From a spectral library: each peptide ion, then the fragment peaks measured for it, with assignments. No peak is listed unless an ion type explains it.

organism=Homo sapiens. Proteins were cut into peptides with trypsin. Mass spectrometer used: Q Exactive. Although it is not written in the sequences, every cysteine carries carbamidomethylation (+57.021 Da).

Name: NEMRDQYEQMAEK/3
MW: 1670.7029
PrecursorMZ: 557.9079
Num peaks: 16
147.112 29 y1
216.097 17 a2
226.081 9 b2-H2O
244.092 11 b2
258.143 11 y2-H2O
276.155 10 y2
347.193 17 y3
478.232 24 y4
589.265 13 y5-NH3
606.287 29 y5
717.315 19 y6-H2O
735.332 45 y6
774.321 10 b6
898.394 11 y7
1428.612 100 y11
1557.659 15 y12
How sure: almost certain, 99%